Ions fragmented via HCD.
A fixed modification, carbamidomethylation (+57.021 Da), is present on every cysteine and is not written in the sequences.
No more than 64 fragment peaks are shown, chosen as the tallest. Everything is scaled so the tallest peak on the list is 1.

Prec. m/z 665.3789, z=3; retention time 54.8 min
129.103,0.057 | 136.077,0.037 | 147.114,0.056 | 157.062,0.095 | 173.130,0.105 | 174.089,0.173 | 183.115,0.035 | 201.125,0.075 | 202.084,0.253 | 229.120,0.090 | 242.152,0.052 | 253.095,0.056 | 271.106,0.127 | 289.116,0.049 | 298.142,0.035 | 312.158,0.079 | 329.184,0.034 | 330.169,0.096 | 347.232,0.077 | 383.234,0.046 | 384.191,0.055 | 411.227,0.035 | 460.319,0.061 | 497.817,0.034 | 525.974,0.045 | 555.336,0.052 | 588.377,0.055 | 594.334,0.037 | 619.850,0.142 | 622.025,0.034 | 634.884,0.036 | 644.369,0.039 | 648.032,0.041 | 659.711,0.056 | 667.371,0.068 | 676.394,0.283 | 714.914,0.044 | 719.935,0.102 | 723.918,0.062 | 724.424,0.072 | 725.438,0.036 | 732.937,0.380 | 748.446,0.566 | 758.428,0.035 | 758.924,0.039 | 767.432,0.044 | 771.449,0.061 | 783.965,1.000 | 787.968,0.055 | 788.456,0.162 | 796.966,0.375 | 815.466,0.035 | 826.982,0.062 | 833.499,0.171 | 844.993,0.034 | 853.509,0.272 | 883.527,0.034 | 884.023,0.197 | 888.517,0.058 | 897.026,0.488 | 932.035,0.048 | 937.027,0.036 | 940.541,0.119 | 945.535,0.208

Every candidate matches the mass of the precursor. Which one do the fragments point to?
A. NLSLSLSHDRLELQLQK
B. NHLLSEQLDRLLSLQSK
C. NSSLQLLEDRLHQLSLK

Candidate C.

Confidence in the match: 99%
Marked peaks: y1-H2O at 129.10, y1 at 147.11, internal SL-CO at 173.13, a2 at 174.09, internal SL-H2O at 183.12, internal SL at 201.13, b2 at 202.08, internal LQ at 242.15, b3-H2O at 271.11, b3 at 289.12, internal SLQ at 329.18, y3 at 347.23, b4-H2O at 384.19, y4 at 460.32, y8^2+ at 497.82, y9^2+ at 555.34, y5 at 588.38, y10^2+ at 619.85, y11^2+ at 676.39, y12-NH3^2+ at 724.42, y6 at 725.44, y12^2+ at 732.94, y13-H2O^2+ at 787.97, y13-NH3^2+ at 788.46, y13^2+ at 796.97, y14-NH3^2+ at 844.99, y14^2+ at 853.51, y15-NH3^2+ at 888.52, y15^2+ at 897.03, y16-NH3^2+ at 932.04, y16^2+ at 940.54